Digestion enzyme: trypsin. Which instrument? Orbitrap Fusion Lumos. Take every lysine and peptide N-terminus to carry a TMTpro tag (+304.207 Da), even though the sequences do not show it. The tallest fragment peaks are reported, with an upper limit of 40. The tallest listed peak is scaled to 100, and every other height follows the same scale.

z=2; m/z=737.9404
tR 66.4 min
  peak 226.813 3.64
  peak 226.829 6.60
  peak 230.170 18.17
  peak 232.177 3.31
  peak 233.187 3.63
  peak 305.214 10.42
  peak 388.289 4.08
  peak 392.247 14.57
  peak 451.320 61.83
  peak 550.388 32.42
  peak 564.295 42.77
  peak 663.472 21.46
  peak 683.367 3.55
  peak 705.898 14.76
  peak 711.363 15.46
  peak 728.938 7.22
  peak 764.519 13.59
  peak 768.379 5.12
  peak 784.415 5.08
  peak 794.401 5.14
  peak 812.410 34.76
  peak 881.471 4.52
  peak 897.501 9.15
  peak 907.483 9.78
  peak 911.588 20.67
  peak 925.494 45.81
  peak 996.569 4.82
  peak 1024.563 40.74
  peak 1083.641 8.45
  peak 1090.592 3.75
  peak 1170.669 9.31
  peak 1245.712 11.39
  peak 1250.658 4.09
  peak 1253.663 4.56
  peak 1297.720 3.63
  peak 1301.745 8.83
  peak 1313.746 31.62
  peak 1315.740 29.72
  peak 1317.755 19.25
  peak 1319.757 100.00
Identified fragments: 451.320 = y_1, 550.388 = y_2, 663.472 = y_3, 764.519 = y_4, 911.588 = y_5, 1083.641 = y_7, 392.247 = b_1, 564.295 = b_3, 711.363 = b_4, 812.410 = b_5, 925.494 = b_6, 1024.563 = b_7, 794.401 = b_5-H2O, 907.483 = b_6-H2O, 683.367 = a_4, 784.415 = a_5, 897.501 = a_6, 996.569 = a_7, 728.938 = prec-H2O 2+, 305.214 = tag ion
Possible peptides: {"SGDFTLVK": "99%"}
Molecular formula: C55[13C]14H113N11[15N]4O19
Calculated monoisotopic mass: 1473.8688 Da
Mass error: -1.7 ppm
Explained intensity: 58%
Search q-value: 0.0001
Order not shown by the fragments: G2-D3